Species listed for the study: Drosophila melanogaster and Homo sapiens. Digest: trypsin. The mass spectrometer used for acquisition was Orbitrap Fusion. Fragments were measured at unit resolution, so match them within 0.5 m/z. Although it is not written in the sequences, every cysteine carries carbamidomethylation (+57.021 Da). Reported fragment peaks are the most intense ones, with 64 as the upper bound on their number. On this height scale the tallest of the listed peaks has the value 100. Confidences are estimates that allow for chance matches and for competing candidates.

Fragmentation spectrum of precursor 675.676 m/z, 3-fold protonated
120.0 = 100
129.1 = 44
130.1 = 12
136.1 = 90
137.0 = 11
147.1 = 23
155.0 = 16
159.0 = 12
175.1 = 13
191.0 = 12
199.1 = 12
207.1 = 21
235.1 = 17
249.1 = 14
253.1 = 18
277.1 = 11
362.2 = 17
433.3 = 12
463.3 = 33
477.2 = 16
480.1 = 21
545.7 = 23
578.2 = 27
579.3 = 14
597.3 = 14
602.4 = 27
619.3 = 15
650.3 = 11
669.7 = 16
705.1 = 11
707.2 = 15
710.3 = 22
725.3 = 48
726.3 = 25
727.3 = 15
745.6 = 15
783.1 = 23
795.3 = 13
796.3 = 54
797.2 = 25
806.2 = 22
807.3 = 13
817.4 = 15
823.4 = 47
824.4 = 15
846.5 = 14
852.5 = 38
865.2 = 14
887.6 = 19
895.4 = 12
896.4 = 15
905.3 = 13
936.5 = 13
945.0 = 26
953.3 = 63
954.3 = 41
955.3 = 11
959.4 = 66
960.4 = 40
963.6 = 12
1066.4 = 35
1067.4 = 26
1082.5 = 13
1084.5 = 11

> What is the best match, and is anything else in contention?
* VGDKWYGFIYAFTDSKK	99%

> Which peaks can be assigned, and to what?
120.0 (F immonium), 136.1 (Y immonium), 959.4 (y_8), 953.3 (b_8), 796.3 (y_7), 725.3 (y_6), 823.4 (b_14-H2O²⁺), 129.1 (a_2 or y_1-H2O), 954.3 (b_8 13C), 960.4 (y_8 13C), 1066.4 (b_9), 578.2 (y_5), 1067.4 (b_9 13C), 726.3 (y_6 13C), 797.2 (y_7 13C), 147.1 (y_1), 806.2 (b_7), 480.1 (y_8²⁺), 362.2 (y_3), 477.2 (y_4), 669.7 (prec-H2O³⁺), 707.2 (y_6-H2O), 579.3 (y_5 13C), 807.3 (b_7 13C), 963.6 (y_16²⁺), 159.0 (W immonium)

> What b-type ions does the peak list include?
b7, b8 and b9.

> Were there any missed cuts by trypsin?
The peptide has 2, after K4 and K16.

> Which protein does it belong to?
Integrator complex subunit 14 (IntS14, Q9VPY0, Drosophila melanogaster), residues 398 to 414.

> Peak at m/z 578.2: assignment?
m/z 578.2 is due to y_5, that is, the last 5 residues (TDSKK), charge 1+.